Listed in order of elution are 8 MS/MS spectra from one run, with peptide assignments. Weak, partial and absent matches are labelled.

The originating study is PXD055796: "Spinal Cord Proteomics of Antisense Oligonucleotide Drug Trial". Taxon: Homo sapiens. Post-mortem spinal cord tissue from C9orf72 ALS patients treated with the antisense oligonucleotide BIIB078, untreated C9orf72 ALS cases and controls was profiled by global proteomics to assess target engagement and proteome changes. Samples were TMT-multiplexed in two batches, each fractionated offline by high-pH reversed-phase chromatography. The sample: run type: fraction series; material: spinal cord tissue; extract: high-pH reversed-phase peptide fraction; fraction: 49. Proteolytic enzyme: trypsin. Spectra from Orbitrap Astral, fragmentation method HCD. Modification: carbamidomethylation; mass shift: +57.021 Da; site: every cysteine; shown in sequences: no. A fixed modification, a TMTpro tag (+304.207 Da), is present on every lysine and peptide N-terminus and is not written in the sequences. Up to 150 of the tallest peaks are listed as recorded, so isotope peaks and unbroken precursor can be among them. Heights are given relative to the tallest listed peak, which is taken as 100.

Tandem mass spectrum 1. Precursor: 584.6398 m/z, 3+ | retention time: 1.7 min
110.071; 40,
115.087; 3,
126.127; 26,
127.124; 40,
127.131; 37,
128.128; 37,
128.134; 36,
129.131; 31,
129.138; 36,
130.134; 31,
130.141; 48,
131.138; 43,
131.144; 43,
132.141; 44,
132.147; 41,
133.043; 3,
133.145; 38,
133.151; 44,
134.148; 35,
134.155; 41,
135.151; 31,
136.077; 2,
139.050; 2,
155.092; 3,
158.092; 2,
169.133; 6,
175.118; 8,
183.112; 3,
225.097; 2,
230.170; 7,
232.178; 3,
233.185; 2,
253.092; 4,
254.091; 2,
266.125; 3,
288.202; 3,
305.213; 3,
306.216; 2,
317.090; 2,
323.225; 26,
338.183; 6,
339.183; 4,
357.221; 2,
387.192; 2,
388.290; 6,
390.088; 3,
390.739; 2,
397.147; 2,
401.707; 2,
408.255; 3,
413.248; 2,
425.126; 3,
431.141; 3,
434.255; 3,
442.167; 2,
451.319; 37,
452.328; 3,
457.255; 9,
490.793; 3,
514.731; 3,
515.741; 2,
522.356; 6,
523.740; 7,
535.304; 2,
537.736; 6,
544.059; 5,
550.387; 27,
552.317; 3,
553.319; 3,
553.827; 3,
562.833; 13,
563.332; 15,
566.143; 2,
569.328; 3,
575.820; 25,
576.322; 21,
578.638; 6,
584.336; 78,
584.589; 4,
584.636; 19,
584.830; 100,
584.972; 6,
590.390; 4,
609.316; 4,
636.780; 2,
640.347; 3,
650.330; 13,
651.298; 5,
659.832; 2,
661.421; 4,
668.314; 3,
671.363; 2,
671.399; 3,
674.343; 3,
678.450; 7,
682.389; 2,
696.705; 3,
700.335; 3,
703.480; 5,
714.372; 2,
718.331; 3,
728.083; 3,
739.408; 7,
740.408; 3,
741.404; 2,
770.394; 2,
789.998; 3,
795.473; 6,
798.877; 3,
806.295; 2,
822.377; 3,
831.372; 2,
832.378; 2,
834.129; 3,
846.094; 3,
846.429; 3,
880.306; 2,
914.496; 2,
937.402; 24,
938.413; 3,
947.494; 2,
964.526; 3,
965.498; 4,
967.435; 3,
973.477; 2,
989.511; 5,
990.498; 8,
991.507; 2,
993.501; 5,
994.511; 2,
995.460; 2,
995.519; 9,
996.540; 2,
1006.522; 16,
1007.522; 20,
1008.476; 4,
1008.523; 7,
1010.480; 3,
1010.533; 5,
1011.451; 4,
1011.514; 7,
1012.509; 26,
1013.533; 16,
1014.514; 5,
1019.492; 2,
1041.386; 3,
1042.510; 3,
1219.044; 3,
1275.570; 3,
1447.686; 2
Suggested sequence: no confident match

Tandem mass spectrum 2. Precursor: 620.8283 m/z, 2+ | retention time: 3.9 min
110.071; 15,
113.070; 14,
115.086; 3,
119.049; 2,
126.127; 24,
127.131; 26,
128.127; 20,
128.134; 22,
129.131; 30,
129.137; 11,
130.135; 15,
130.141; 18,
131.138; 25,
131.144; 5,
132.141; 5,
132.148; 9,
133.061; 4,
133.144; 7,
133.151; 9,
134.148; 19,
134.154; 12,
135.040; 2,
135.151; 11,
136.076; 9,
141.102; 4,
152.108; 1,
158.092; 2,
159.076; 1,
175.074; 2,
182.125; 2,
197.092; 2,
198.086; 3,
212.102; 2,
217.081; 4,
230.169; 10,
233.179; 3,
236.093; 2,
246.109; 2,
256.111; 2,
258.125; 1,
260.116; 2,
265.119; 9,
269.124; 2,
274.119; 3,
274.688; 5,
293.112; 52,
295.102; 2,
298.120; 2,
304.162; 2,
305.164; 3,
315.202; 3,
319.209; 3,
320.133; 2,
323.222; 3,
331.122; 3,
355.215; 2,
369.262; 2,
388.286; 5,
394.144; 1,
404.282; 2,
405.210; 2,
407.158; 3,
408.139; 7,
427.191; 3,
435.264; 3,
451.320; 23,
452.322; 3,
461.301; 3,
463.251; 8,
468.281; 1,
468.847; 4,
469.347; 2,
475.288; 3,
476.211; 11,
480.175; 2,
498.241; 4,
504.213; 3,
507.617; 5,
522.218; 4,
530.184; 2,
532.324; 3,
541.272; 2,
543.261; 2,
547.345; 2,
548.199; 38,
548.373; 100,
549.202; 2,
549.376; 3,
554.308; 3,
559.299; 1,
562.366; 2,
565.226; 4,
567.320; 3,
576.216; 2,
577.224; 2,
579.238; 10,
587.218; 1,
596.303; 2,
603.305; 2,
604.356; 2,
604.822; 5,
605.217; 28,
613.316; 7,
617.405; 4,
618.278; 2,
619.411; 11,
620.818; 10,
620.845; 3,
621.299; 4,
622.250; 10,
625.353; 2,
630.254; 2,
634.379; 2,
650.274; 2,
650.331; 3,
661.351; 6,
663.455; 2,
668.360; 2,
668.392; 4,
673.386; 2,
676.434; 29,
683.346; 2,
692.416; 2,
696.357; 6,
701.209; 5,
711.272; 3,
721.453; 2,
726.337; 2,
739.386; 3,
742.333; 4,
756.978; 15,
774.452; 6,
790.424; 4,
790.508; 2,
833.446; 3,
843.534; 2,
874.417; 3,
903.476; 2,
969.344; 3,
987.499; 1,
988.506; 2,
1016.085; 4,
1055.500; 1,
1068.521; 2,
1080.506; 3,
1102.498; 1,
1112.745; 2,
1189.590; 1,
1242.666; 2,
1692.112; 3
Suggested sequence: none found

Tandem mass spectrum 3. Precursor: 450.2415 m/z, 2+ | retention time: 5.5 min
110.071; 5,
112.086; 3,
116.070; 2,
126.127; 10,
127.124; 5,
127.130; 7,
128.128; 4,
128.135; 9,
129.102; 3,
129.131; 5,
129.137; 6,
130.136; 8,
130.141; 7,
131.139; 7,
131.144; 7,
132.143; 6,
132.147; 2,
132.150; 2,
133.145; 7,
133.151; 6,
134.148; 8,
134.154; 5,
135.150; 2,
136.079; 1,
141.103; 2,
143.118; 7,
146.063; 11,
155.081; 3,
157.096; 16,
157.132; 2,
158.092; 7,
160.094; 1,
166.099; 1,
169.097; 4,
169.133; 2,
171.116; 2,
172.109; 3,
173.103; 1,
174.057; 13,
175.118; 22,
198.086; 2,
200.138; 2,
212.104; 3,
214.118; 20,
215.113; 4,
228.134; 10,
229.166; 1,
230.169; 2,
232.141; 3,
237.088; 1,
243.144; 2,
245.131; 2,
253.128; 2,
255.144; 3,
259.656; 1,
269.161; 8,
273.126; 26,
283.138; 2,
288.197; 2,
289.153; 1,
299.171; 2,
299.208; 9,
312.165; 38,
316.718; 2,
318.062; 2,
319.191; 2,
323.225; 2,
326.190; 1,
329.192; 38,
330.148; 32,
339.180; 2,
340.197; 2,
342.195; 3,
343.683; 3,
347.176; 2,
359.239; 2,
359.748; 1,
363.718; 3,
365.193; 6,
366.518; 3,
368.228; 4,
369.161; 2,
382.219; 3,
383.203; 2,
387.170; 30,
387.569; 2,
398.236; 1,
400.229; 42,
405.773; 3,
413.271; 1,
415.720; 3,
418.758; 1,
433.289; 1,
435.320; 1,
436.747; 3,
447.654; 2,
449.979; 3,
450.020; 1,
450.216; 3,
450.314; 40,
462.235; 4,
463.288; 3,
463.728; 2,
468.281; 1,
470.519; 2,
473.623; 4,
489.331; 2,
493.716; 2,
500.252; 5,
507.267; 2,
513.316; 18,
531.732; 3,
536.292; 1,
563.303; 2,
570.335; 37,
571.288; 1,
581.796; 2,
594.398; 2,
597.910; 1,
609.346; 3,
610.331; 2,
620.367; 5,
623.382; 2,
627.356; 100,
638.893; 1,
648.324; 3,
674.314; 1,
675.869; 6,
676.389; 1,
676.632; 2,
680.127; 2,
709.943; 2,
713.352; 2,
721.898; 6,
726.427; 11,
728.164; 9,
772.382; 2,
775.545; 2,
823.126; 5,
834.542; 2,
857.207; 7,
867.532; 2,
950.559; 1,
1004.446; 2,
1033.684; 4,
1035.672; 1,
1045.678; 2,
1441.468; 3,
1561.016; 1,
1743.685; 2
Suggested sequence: no peptide assigned

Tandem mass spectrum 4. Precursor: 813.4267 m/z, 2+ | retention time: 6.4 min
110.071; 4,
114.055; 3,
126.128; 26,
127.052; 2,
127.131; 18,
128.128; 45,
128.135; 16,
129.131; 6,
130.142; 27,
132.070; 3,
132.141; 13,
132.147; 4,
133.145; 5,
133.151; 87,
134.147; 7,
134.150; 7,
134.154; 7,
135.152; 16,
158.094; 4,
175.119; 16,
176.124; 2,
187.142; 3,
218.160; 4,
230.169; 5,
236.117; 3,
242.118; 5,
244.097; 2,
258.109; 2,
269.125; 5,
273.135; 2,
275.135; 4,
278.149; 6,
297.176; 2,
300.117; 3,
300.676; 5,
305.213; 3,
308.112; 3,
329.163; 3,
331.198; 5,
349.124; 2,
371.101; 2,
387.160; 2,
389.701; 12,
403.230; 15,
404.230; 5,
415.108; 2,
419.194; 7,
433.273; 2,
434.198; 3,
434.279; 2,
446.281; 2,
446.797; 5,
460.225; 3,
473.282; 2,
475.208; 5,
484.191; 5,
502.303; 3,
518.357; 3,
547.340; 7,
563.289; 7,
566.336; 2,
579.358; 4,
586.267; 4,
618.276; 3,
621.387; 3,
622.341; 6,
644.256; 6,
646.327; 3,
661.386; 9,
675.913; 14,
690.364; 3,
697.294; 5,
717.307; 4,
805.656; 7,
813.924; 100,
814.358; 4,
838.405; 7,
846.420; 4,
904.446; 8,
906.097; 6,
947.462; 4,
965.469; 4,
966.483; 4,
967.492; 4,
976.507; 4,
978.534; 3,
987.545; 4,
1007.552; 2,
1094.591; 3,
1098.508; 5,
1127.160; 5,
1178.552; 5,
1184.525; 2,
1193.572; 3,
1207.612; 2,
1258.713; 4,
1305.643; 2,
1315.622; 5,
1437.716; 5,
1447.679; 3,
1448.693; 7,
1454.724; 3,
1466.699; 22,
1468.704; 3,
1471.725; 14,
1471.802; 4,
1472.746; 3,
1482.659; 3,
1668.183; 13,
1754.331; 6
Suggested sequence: unidentified

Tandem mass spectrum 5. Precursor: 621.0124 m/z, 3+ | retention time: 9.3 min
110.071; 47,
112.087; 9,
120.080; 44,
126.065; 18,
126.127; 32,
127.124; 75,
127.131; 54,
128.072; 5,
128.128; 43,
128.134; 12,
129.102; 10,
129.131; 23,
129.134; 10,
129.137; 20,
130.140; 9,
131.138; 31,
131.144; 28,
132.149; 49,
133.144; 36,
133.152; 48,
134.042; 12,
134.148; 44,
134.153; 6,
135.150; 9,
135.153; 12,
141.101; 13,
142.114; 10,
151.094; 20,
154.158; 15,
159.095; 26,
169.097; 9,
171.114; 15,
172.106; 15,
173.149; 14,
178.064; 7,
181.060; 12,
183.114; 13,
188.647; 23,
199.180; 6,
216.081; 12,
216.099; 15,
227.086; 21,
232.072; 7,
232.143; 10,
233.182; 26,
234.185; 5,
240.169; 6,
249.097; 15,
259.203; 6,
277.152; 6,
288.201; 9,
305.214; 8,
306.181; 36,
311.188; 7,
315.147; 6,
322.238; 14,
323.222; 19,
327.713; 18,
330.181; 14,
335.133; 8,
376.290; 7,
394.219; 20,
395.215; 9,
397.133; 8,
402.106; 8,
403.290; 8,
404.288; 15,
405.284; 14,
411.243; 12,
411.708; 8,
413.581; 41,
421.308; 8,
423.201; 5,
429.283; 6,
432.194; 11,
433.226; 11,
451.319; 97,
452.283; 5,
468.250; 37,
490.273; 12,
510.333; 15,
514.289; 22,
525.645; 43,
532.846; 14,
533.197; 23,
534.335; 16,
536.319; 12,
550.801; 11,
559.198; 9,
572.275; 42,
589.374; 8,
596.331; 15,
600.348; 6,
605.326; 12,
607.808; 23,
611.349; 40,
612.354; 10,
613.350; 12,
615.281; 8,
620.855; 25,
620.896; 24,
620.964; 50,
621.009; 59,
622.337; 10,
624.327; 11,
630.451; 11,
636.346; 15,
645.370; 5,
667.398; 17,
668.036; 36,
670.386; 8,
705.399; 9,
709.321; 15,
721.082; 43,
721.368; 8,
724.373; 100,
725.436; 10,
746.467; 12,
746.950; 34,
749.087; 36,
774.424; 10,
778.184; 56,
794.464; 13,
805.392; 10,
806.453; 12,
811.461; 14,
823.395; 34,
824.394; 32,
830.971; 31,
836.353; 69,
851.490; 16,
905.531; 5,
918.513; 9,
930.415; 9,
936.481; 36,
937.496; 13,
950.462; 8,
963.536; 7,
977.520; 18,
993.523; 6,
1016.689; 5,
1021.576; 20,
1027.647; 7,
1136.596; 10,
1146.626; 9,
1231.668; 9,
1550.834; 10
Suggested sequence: unassigned

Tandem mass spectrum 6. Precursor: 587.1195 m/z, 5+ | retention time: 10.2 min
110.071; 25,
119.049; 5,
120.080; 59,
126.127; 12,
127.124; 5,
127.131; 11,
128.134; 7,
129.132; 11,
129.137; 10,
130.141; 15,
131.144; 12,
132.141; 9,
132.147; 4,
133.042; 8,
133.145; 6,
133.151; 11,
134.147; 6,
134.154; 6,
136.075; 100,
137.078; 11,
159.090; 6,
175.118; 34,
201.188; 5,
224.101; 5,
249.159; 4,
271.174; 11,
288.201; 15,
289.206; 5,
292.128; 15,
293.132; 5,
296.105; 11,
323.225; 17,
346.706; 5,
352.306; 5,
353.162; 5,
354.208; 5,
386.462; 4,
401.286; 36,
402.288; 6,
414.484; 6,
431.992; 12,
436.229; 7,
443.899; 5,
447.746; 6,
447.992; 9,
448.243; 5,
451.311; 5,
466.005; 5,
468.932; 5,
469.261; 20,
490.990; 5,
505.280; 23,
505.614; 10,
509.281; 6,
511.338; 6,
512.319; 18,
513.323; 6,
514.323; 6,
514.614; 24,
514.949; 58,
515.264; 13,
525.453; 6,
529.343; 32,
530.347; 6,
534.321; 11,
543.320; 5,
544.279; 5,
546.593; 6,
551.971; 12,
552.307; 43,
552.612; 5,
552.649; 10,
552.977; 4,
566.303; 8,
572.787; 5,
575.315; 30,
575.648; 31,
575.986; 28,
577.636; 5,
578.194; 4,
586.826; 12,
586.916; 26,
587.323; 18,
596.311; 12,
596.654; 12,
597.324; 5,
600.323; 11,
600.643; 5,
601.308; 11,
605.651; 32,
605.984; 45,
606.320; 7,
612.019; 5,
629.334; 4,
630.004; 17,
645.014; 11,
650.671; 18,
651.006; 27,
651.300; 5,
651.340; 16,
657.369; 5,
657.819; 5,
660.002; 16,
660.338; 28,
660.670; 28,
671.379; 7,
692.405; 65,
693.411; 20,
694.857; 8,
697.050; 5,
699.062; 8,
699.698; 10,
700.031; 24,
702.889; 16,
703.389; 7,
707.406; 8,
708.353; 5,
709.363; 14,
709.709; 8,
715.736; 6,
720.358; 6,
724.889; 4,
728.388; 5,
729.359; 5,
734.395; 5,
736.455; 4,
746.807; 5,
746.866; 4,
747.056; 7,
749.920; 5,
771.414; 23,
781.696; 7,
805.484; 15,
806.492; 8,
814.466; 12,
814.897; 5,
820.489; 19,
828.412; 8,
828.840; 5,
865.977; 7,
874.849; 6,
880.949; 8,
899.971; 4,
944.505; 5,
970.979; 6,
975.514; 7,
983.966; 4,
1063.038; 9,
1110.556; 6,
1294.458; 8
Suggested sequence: unidentified

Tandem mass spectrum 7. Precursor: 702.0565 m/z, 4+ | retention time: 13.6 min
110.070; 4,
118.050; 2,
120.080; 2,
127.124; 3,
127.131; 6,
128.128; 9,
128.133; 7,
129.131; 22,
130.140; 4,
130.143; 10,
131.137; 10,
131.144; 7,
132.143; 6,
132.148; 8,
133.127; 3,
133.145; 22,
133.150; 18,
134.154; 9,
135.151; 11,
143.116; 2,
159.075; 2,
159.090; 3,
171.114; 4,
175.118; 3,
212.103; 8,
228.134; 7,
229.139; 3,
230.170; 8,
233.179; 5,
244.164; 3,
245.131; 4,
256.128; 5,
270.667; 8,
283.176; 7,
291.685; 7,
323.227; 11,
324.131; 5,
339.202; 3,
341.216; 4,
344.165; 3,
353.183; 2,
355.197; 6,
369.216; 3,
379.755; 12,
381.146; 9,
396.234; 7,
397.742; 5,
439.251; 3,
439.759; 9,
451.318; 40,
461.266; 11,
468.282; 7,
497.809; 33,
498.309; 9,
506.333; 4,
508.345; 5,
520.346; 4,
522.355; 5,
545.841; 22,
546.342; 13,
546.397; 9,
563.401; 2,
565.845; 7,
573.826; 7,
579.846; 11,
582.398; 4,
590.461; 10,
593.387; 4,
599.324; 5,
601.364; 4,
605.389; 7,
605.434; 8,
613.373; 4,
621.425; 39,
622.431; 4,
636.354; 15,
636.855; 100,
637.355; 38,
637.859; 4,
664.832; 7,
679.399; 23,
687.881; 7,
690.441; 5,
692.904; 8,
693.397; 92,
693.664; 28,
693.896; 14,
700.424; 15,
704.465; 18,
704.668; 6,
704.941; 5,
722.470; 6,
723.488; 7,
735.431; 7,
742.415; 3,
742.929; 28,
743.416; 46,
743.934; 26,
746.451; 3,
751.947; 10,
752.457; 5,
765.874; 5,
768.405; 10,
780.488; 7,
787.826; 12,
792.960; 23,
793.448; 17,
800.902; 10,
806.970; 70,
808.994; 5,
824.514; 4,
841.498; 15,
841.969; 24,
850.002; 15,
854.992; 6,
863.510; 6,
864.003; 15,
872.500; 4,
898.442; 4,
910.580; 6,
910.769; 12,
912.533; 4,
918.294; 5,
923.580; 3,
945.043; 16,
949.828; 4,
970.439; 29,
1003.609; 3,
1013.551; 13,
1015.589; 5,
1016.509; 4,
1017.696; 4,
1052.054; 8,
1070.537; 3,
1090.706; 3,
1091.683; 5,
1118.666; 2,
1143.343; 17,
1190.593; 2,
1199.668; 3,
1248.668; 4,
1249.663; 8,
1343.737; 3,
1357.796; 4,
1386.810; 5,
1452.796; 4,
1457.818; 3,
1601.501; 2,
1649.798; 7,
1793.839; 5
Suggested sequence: no reliable match

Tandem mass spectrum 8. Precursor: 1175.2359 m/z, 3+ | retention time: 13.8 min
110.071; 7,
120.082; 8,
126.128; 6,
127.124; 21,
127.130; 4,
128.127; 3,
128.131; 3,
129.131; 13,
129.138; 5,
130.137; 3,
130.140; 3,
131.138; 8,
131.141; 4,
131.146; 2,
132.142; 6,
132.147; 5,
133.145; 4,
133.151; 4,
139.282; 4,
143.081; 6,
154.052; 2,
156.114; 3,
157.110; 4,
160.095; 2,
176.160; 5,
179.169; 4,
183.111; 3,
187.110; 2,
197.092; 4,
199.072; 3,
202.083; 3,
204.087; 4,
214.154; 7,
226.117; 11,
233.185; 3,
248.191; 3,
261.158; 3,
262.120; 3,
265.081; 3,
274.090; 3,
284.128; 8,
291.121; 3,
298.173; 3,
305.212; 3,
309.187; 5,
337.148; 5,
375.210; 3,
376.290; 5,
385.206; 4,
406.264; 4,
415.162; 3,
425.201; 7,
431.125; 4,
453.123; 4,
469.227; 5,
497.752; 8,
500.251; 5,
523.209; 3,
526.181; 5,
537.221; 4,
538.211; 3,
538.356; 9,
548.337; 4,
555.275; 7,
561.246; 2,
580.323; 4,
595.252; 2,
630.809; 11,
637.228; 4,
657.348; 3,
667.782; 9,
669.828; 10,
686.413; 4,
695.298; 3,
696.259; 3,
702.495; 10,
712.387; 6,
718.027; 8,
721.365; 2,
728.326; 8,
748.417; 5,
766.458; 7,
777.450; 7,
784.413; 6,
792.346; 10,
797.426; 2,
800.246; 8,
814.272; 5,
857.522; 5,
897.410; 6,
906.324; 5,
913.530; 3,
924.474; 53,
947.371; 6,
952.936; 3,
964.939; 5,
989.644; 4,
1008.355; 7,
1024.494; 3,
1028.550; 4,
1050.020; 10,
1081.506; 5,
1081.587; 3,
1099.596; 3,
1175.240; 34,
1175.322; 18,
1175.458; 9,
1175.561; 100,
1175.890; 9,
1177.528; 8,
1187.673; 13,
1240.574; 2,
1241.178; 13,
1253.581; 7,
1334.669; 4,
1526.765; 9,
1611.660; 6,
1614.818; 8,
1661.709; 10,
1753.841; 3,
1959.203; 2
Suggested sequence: unknown